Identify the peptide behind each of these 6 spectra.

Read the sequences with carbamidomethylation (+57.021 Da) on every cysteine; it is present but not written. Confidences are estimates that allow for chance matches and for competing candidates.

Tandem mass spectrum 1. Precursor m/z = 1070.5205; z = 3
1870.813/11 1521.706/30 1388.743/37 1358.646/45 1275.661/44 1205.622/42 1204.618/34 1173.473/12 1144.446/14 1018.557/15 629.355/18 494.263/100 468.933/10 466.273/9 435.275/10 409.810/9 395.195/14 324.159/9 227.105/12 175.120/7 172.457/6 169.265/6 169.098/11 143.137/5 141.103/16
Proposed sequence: APPEVPESGDLDDDAEAILAADFEIGHFLR, 0.90
Annotated peaks:
141.103  a2
169.098  b2
175.120  y1
227.105  int PE
324.159  int PPE
395.195  b4
435.275  y3
494.263  b5
629.355  y5
1018.557  y8
1204.618  y10
1205.622  y10 isotope
1275.661  y11
1358.646  y25^2
1388.743  y12

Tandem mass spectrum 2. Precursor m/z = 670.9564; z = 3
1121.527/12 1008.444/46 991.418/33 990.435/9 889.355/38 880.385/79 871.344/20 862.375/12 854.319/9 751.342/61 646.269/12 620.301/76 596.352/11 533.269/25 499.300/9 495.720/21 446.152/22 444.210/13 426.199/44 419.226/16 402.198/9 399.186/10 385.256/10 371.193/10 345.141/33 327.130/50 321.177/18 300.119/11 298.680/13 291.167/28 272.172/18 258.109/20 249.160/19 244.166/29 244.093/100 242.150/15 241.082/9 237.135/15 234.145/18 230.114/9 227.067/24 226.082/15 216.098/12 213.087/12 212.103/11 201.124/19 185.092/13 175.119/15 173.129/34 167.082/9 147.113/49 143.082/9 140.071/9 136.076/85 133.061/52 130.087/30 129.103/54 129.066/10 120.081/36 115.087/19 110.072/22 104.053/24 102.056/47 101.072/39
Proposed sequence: DQTVSDNELQEMSNQGSK with an M+1 precursor, 0.85; DQTVSDN(deam)ELQEMSNQGSK, 0.05
Annotated peaks under the best match:
101.072  imm. Q
102.056  imm. E
104.053  imm. M
129.103  y1-H2O
130.087  y1-NH3
147.113  y1
173.129  int TV-CO
201.124  int TV
212.103  int QT-H2O
216.098  a2
226.082  b2-H2O
227.067  b2-NH3
230.114  int QT
234.145  y2
242.150  int LQ
244.093  b2
258.109  int QE
291.167  y3
327.130  b3-H2O
345.141  b3
371.193  int ELQ
402.198  y4-NH3
419.226  y4
426.199  b4-H2O
444.210  b4
446.152  int SDNE
495.720  y9-H2O^2
533.269  y5
620.301  y6
646.269  b6
751.342  y7
862.375  y8-H2O
871.344  b8-H2O
880.385  y8
889.355  b8
990.435  y9-H2O
991.418  y9-NH3
1008.444  y9
1121.527  y10

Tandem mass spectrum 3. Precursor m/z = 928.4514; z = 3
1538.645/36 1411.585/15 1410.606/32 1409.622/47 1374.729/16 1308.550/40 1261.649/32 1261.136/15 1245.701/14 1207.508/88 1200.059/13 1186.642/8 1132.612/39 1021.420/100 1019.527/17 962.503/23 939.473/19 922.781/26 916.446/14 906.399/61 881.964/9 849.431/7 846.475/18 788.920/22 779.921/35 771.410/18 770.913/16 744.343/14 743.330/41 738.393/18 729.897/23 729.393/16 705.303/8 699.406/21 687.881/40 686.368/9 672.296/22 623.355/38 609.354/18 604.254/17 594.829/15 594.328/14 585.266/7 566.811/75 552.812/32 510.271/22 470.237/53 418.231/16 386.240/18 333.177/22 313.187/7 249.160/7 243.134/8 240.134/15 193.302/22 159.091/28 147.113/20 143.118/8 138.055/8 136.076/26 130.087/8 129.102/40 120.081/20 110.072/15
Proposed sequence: KEKHYYIGIIETTWDYASDHGEK, 0.99
Annotated peaks:
110.072  imm. H
129.102  y1-H2O
130.087  y1-NH3
136.076  imm. Y
147.113  y1
159.091  imm. W
240.134  b2-H2O
243.134  int IE
333.177  y3
386.240  b3
470.237  y4
510.271  b8^2
566.811  b9^2
585.266  y5
604.254  y10^2
623.355  b10^2
672.296  y6
686.368  b5
687.881  b11^2
705.303  y12^2
729.393  b12-H2O^2
729.897  b12-NH3^2
738.393  b12^2
743.330  y7
779.921  b13-H2O^2
788.920  b13^2
849.431  b6
881.964  b14^2
906.399  y8
922.781  p-NH3^3
939.473  b15^2
962.503  b7
1019.527  b8
1021.420  y9
1132.612  b9
1207.508  y10
1245.701  b10
1308.550  y11
1374.729  b11
1409.622  y12
1538.645  y13

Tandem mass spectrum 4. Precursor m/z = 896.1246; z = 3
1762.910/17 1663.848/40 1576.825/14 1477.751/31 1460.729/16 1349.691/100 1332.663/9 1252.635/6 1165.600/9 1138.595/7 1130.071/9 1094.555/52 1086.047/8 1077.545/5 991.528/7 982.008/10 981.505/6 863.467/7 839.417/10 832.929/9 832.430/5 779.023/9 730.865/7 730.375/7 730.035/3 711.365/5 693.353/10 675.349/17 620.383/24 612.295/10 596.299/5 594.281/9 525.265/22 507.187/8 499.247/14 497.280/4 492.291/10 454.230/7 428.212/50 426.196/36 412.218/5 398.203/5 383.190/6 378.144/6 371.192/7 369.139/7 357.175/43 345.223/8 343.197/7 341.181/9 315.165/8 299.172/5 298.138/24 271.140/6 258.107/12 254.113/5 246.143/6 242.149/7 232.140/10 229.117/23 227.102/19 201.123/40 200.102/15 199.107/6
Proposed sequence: DLQAAPEAQVSVQPNFQQDKFLGR, 0.99
Annotated peaks:
199.107  int PE-CO
200.102  int QA
201.123  a2
227.102  int PE
229.117  b2
232.140  y2
242.149  int LQ
271.140  int QAA
298.138  int APE
299.172  int AQV
315.165  int QVS
345.223  y3
357.175  b3
412.218  int SVQP
426.196  int PEAQ
428.212  b4
492.291  y4
499.247  b5
525.265  int PEAQV
596.299  b6
612.295  int PEAQVS
620.383  y5
675.349  y11^2
730.375  y12-H2O^2
730.865  y12-NH3^2
832.430  y14^2
832.929  y14^2 isotope
863.467  y7
981.505  y17^2
982.008  y17^2 isotope
991.528  y8
1086.047  y19-NH3^2
1094.555  y19^2
1130.071  y20^2
1138.595  y9
1165.600  y21^2
1252.635  y10
1332.663  y11-NH3
1349.691  y11
1460.729  y12-NH3
1477.751  y12
1576.825  y13
1663.848  y14
1762.910  y15

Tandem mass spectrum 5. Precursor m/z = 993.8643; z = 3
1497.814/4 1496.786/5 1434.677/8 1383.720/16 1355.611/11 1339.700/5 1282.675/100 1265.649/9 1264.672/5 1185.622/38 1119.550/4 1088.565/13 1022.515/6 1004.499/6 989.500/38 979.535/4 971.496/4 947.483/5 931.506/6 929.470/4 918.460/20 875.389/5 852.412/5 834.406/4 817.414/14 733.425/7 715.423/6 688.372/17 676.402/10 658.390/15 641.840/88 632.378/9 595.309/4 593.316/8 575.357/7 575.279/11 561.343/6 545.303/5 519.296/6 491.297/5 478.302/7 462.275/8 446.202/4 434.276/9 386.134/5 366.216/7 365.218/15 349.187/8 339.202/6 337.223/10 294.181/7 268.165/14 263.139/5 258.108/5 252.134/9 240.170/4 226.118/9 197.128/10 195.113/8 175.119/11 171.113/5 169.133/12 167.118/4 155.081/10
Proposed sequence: FSGTASTSLLGPPPGLLTPPVATELSQNAR, 0.90
Annotated peaks:
155.081  int GP
167.118  int PP-CO
169.133  int PV-CO
171.113  int LG
175.119  y1
195.113  int PP
197.128  int PV
252.134  int GPP
268.165  int LGP
294.181  int PPV
349.187  int GPPP
365.218  int LGPP
446.202  b5-H2O
478.302  int PPGLL
575.357  int PPPGLL
593.316  y11^2
595.309  int PPVATE
641.840  y12^2
688.372  y6
817.414  y7
834.406  b9-H2O
852.412  b9
918.460  y8
947.483  b10-H2O
971.496  y9-H2O
979.535  y19^2
989.500  y9
1004.499  b11-H2O
1022.515  b11
1088.565  y10
1185.622  y11
1264.672  y12-H2O
1265.649  y12-NH3
1282.675  y12
1383.720  y13

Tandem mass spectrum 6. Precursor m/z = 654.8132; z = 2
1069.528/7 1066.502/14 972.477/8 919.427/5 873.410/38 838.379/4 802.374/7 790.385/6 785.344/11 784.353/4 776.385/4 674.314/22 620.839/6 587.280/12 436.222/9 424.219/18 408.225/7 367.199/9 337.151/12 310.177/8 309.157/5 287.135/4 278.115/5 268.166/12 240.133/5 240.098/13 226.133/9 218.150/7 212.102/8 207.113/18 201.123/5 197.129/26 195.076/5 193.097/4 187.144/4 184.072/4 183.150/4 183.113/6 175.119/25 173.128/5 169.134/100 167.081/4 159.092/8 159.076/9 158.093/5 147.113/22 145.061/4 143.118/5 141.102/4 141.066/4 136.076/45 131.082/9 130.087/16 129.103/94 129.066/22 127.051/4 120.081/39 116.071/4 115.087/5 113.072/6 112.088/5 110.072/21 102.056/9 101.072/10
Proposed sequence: (pyro)-QQPVAQSYGGYK, 0.99
Annotated peaks:
101.072  imm. Q
129.103  y1-H2O
130.087  y1-NH3
136.076  imm. Y
147.113  y1
212.102  a2
240.098  b2
268.166  int PVA
278.115  int YGG
287.135  int AQS
309.157  a3
310.177  y2
337.151  b3
367.199  y3
408.225  a4
424.219  y4
436.222  b4
587.280  y5
674.314  y6
785.344  y7-NH3
802.374  y7
873.410  y8
972.477  y9
1069.528  y10

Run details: The sample derives from Homo sapiens. Fragmentation type: HCD.